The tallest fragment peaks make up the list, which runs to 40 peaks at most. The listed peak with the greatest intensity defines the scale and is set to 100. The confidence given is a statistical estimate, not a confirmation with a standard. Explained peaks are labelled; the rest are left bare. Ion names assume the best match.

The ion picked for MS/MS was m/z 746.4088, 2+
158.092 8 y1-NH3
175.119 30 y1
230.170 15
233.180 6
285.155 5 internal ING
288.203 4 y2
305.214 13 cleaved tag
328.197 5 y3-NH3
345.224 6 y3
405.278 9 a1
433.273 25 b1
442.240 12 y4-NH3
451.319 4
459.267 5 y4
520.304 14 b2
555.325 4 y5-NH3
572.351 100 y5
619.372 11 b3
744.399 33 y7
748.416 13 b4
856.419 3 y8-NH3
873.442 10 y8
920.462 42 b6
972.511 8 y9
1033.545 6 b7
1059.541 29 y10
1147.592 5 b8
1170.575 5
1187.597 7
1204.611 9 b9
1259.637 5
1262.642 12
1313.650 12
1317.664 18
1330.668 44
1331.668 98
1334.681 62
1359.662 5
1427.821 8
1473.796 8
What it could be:
1) [TMTpro]-QSVEGDINGLR (99%)
Modifications: a TMTpro tag on the N-terminus
Monoisotopic mass: 1490.8014 Da
Precursor mass error: +1.1 ppm
Intensity explained: 57%
Bonds covered: 9 of 10
Measured neutral mass: 1490.803 Da
Residues whose order the peaks leave open: G5-D6

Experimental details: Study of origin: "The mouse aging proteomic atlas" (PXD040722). Sample: Mus musculus. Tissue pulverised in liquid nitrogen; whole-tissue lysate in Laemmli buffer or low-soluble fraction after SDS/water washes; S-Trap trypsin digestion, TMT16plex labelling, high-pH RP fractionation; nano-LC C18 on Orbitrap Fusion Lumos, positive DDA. Sample details: strain: C57BL/6J; genotype: wild type; mixed in run: ages 6, 15, 24 and 30 months. Digestion protease: trypsin. Run on Orbitrap Fusion Lumos.